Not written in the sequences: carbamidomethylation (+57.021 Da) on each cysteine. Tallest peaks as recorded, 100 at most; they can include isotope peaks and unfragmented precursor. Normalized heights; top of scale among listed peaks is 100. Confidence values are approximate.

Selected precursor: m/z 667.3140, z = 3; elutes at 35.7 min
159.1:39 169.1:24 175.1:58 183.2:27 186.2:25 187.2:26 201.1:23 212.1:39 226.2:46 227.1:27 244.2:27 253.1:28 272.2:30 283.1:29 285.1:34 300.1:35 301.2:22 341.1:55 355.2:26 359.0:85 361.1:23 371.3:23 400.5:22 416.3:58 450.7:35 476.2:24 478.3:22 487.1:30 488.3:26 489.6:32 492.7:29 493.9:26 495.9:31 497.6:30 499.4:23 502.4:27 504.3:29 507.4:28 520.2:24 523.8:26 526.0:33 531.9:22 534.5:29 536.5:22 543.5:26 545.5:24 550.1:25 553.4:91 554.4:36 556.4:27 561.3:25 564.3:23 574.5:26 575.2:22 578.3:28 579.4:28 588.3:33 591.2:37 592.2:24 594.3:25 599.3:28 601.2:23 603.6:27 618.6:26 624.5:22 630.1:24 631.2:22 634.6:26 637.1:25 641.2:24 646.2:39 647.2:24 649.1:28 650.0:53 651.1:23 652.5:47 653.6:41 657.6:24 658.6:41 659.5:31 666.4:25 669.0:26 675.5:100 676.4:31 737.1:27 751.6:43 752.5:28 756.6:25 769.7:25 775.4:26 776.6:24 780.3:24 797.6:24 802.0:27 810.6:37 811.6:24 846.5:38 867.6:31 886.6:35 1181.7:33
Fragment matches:
m/z 159.1: imm W
m/z 175.1: y1 or a2
m/z 272.2: y2
m/z 416.3: y4
m/z 450.7: y14(3+)
m/z 504.3: b4
m/z 553.4: y5
m/z 554.4: y5+i
m/z 561.3: b11(2+)
m/z 591.2: y12(2+)
m/z 652.5: y6
m/z 675.5: y14(2+)
m/z 751.6: y7
m/z 1181.7: y12
Putative peptide: TTDWM[+15.9949]PAGSTGQVVHGSPR
Confidence: 0.99
Modifications: oxidation on M5 | Molecular formula: C84H130N26O29S | Error: -0.8 ppm | Bond coverage: 9 of 18 | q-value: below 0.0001 | Taxon: Mus musculus | Measured neutral mass: 1998.920 Da | Residues the ladder does not order: T1-W4, P6-A7, G8-G11, G16-S17, P18-R19

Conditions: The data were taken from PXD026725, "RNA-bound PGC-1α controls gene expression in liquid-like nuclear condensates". Taxonomy: Mus musculus. C2C12 myotube nuclear extracts incubated with His-tagged PGC-1α CTD (or no bait), RNase A or RNasin pretreatment; His pull-down, TCA precipitation, trypsin digest, C18 cleanup; nanoLC-MS/MS DDA on Orbitrap Fusion Lumos; Progenesis export. Peptides were generated by digestion with trypsin. Expect fragment mass errors of up to 0.5 m/z.